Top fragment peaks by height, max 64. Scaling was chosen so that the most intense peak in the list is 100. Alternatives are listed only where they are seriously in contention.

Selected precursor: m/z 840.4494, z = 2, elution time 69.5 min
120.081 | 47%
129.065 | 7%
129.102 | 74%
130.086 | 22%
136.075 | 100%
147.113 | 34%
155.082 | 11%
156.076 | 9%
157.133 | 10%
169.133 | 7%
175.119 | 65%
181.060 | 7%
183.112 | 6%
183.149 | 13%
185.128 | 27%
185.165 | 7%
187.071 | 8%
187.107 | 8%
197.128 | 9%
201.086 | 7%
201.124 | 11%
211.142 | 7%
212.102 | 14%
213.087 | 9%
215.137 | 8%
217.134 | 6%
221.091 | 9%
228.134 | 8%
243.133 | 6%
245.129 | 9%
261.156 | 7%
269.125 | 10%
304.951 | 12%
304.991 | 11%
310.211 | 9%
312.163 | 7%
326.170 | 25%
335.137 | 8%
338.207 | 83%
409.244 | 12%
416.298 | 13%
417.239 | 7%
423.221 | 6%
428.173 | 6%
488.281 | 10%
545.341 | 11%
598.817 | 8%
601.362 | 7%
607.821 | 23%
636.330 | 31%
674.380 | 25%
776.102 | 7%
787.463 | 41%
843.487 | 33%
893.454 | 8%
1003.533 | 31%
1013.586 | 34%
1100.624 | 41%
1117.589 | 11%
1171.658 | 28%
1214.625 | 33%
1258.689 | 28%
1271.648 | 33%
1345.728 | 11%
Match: (pyro)-QLLAGPNTDLEELRK
Probability correct: 99%
Close rivals: none close
Mods: cyclisation to pyroglutamate on the N-terminus
Formula: C73H122N20O25
Theoretical neutral mass: 1678.8890 Da
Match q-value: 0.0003
Protein: TBC1 domain family member 22A (Tbc1d22a, Q8R5A6)
Stretches of unproven order: Q1-L3, T8-D9, L13-R14
Peak identities:
129.102	y1-H2O
130.086	y1-NH3
147.113	y1
197.128	a2
269.125	int GPN
310.211	a3
338.207	b3
409.244	b4
416.298	y3
428.173	int PNTD
545.341	y4
598.817	y10-H2O++
607.821	y10++
636.330	y11++
674.380	y5
787.463	y6
1003.533	y8
1117.589	y9
1214.625	y10
1271.648	y11
Probable second peptide in the scan: YGNSSASGIEILAIER (2+), giving y1 175.119, b2 221.091, b3 335.137, y4 488.281, y5 601.362, y7 843.487, y10 1100.624, y11 1171.658, y13 1345.728

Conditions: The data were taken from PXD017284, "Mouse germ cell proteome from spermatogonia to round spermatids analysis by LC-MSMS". The sample was prepared from Mus musculus. Peptides were produced with trypsin as the protease. The measurements used Q Exactive HF as the mass spectrometer and HCD for fragmentation.